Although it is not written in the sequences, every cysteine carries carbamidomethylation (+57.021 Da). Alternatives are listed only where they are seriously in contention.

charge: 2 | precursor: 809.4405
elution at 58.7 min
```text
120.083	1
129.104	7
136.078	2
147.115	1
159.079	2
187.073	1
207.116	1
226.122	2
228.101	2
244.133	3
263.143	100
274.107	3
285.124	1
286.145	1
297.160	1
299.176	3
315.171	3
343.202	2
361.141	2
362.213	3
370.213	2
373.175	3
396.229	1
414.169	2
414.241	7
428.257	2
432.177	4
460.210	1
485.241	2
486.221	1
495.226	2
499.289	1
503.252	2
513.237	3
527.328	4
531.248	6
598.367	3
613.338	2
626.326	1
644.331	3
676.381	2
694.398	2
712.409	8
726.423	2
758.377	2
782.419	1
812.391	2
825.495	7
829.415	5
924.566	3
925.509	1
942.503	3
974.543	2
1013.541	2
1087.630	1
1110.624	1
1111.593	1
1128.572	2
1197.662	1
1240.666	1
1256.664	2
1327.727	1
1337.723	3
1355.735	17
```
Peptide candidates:
1. ASSGEVINAIADKVPF (99%)
PTMs: none | Calculated mass: 1616.8410 Da | Intensity explained: 76% | Bond coverage: 11 of 15 | Protein's organism: Brochothrix thermosphacta | Measured neutral mass: 1616.866 Da | Specificity: one end was not made by the enzyme
Fragment assignments:
- immonium F, 120.083
- b2, 159.079
- internal-GE, 187.073
- b3-H2O, 228.101
- internal-DK, 244.133
- y2, 263.143
- internal-SGE, 274.107
- b4-H2O, 285.124
- internal-GEV, 286.145
- internal-INA, 299.176
- internal-ADK, 315.171
- internal-DKV, 343.202
- internal-SSGE, 361.141
- y3, 362.213
- internal-NAIA, 370.213
- internal-SGEV, 373.175
- b5-H2O, 414.169
- internal-ADKV, 414.241
- internal-IADK, 428.257
- b5, 432.177
- a6, 503.252
- b6-H2O, 513.237
- b6, 531.248
- b7-H2O, 626.326
- b7, 644.331
- y6, 676.381
- b8, 758.377
- b9-NH3, 812.391
- b9, 829.415
- b10, 942.503
- y9, 974.543
- b11, 1013.541
- y10, 1087.630
- b12, 1128.572
- b13, 1256.664
- b14-H2O, 1337.723
- b14, 1355.735

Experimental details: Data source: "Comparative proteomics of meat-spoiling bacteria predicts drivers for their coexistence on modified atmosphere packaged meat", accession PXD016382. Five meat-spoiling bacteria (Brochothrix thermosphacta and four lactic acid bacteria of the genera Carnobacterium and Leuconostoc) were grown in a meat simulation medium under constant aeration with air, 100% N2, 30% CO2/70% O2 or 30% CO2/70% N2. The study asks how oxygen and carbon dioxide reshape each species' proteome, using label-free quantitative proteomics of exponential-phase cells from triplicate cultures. The proteins underwent trypsin digestion. The spectra come from Q Exactive HF-X, and fragmentation was by HCD.